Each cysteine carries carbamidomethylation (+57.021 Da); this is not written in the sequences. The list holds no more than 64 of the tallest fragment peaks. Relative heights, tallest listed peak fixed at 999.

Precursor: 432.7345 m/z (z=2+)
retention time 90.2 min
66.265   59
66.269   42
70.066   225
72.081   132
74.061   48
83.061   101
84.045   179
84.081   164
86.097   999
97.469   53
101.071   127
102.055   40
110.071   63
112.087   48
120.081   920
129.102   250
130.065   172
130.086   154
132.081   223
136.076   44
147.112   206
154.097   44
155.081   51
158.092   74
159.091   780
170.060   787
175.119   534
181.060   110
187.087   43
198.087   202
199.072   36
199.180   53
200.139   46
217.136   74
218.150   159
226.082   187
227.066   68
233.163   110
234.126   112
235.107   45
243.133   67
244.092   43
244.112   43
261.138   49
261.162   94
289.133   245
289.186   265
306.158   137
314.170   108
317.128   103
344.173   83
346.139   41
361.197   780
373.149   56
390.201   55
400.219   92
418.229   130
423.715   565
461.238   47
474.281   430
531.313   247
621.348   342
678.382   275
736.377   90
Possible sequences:
1) WFLEAAK (99%)
Calculated mass: 863.4541 Da
Error: +0.4 ppm
Matched intensity: 43%
Bond coverage: 6 of 6
Order taken from the database: none
Matched peaks: immonium E-H2O at 84.05; immonium K-NH3 at 84.08; immonium L/I at 86.10; immonium E at 102.06; immonium F at 120.08; y1-H2O at 129.10; y1-NH3 at 130.09; y1 at 147.11; immonium W at 159.09; y2-H2O at 200.14; y2 at 218.15; y3 at 289.19; a2 at 306.16; int. LEA at 314.17; int. FLE at 390.20; y4-H2O at 400.22; y4 at 418.23; int. FLEA at 461.24; y5 at 531.31; y6 at 678.38

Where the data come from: The sample derives from Mus musculus. The sample: genotype: wild type. Proteins were cut into peptides with trypsin. Instrument: Q Exactive Plus (fragmentation by HCD).